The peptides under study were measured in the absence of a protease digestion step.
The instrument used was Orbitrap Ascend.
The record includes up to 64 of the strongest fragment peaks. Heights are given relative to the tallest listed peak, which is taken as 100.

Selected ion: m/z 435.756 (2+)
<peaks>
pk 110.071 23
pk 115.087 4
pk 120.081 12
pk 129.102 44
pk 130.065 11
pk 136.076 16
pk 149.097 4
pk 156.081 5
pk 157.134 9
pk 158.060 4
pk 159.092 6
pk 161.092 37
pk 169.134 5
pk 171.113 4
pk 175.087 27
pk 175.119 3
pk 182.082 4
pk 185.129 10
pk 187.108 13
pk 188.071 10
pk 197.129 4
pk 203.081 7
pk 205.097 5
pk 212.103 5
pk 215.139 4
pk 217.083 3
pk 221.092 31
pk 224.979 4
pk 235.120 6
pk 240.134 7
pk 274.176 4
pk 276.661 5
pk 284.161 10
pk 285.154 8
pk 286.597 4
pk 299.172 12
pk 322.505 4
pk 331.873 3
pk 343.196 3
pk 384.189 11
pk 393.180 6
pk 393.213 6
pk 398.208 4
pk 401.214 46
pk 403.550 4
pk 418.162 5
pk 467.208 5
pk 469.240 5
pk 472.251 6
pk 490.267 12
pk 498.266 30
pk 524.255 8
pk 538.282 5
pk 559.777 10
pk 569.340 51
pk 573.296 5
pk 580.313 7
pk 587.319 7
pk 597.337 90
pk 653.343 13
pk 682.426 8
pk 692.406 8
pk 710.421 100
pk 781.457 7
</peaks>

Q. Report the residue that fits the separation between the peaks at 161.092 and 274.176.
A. With a residue mass of 113.084, leucine or isoleucine (L/I) matches the gap of 113.084.

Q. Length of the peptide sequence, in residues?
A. Residues: 9.

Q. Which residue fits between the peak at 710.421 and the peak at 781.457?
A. The spacing of 71.036 matches alanine (A), whose residue mass is 71.037.

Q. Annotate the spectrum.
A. y2 +AA at 161.092 | y3 +I at 274.176 | b4 at 401.214 | b5 +P at 498.266 | b6 +V at 597.337 | b6^2 at 299.172 | b7 +I at 710.421 | b8 +A at 781.457 | b4-17 at 384.189 | b6-17 at 580.313 | b7-18 at 692.406 | a6 at 569.340 | a7 at 682.426 | internal IA-28 at 157.134 | internal PV-28 at 169.134 | internal IA at 185.129 | internal PV at 197.129 | internal NP at 212.103

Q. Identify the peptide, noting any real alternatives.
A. {"KASNPVIAA": "99%"}